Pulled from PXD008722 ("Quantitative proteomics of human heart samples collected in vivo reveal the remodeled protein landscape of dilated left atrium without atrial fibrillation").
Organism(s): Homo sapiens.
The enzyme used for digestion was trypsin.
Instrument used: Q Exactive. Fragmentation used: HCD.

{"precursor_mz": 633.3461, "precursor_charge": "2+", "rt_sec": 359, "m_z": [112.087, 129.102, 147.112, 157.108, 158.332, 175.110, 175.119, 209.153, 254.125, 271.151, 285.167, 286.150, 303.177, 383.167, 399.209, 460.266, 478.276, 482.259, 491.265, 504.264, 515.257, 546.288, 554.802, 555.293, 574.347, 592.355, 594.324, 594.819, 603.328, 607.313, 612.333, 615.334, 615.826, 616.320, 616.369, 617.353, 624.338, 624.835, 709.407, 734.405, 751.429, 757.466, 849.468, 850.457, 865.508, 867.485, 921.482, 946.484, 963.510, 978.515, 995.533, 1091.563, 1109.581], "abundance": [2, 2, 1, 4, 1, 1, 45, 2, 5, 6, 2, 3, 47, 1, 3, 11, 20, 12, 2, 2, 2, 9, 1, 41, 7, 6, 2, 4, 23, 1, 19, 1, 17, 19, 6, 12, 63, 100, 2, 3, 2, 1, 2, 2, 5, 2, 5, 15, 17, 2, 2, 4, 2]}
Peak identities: {"112.087": "immonium R-NH3", "157.108": "y1-H2O+", "175.119": "y1+", "254.125": "b2-NH3+", "271.151": "b2+", "285.167": "y2-H2O+", "286.150": "y2-NH3+", "303.177": "y2+", "399.209": "b3+", "482.259": "b8++", "515.257": "y4+", "546.288": "b9++", "624.338": "precursor-H2O++", "624.835": "precursor-NH3++", "734.405": "b6-NH3+", "751.429": "b6+", "849.468": "y7-H2O+", "850.457": "y7-NH3+", "867.485": "y7+", "946.484": "b8-NH3+", "963.510": "b8+", "978.515": "y8-NH3+", "995.533": "y8+", "1091.563": "b9+"}
Best match: NRQPVRPDQR - 0.98
Modifications: none
Chemical formula: C51H88N22O16
Monoisotopic mass: 1264.6749 Da
Share of listed intensity explained: 62%
Backbone bonds with an ion: 5 of 9
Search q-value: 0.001
Source protein: Striated muscle preferentially expressed protein kinase (SPEG, Q15772)
Organism: Homo sapiens
Measured neutral mass: 1264.678 Da
Order not fixed by the main ion series: N1-R2, P4-R6, P7-D8